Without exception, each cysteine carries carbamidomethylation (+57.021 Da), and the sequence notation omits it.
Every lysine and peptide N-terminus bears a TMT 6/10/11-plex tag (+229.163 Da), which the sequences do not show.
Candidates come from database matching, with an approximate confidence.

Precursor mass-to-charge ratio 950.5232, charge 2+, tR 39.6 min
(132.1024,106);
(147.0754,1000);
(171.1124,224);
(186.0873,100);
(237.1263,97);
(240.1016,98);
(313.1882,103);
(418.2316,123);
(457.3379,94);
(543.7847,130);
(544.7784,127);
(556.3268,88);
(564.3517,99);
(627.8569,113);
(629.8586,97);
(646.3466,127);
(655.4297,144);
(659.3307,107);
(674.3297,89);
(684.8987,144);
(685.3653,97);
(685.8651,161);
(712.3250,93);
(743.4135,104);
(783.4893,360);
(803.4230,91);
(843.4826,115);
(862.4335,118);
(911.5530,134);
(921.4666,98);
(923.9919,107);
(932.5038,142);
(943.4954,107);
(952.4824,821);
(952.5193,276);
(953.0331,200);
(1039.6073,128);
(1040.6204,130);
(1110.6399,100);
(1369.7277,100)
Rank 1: ALLQQQQAGSDLGTLQ
Confidence: almost certain, 99%
Competing matches: none
PTMs: only the fixed ones
Monoisotopic mass: 1899.0264 Da
Precursor mass error: +2.8 ppm
Matched intensity: 33%
Bond coverage: 9 of 15
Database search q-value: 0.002
Peptide ends: one end was not made by the enzyme
Identified fragments: y1 = 147.0754; y4 = 418.2316; y6 = 646.3466; b4 = 655.4297; b5 = 783.4893; b6 = 911.5530; b7 = 1039.6073; b8 = 1110.6399; b11 = 1369.7277

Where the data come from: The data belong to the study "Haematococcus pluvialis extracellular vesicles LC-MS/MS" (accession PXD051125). Recorded for this sample: organism: Haematococcus pluvialis; material: extracellular vesicles from culture medium; treatment: high light (350 µmol/m2/s) and sodium acetate (45 mM) stress; extract: exosome protein extraction kit, tryptic peptides; method: TMT labelling, HPLC fractionation, LC-MS/MS. Digestion enzyme: trypsin.